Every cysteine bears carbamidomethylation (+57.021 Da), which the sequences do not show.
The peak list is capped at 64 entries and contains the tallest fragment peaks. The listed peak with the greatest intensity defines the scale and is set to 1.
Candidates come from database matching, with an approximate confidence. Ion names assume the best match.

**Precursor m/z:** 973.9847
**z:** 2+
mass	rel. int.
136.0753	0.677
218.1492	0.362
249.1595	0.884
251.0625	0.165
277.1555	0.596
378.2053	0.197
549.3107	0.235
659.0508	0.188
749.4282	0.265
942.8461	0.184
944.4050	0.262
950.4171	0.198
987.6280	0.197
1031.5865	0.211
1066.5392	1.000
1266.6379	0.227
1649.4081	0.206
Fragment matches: 136.0753 (imm(Y)), 218.1492 (y2), 249.1595 (a2), 277.1555 (b2), 378.2053 (b3), 549.3107 (y5), 749.4282 (y7), 1066.5392 (y10), 1266.6379 (y12)
Call: YLTSSETVDTTSIM[Oxidation]AIAK
Estimated confidence: 0.90
Calculated monoisotopic mass: 1945.9554 Da
Cleavages seen: 7 of 17
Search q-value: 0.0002
From protein: Talin-1 isoform X1 (LOC113499982, A0A7E5W6Y1)
Position in protein: 1191-1208
Protein's organism: Trichoplusia ni
Order taken from the database: Y1-L2, S4-E6, T7-V8, D9-T11, S12-I13, M14-I16, A17-K18

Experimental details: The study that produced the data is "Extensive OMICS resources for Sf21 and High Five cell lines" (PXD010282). Organisms in this study: Spodoptera frugiperda and Trichoplusia ni. Conditions of this sample: strain: High Five; material: cells; extract: tryptic peptides, high pH reversed-phase prefractionated; method: MaxQuant Andromeda peak list, HCD FTMS. Protein cleavage by trypsin. Where isotope peaks gave a fragment's charge, it was converted to its singly charged m/z.